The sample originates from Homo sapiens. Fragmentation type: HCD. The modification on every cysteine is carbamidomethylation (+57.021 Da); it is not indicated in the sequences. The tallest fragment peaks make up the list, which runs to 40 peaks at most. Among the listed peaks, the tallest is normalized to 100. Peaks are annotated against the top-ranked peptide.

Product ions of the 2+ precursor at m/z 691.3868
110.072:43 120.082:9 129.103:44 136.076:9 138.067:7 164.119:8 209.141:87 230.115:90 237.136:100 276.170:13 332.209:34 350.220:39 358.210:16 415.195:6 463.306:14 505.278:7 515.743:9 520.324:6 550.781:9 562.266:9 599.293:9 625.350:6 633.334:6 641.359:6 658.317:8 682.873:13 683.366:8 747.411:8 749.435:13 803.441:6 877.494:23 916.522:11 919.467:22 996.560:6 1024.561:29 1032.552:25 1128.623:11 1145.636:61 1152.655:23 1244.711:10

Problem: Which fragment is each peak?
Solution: 237.14: b2, 230.12: y2, 209.14: a2, 1145.64: y10, 110.07: imm. H, 350.22: b3, 332.21: b3-H2O, 1024.56: b9, 1032.55: y9, 1152.66: b10, 877.49: b8, 919.47: y8, 358.21: y3, 463.31: b4, 276.17: int FK, 682.87: precursor-NH3^2+, 749.44: b7, 1244.71: y11, 120.08: imm. F, 505.28: y4, 520.32: b5, 415.20: int GTQQ, 633.33: y5, 996.56: a9

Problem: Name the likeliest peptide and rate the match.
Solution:
* HVILGTQQFKPN, probability 0.99

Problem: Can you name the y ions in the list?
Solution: y2, y3, y4, y5, y8, y9, y10 and y11.

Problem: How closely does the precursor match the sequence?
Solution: theoretical_mz=691.3830; error=+5.5 ppm.

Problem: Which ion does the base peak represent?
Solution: The peak at m/z 237.136 is assigned to b2, which represents the first 2 residues (HV), charge 1+.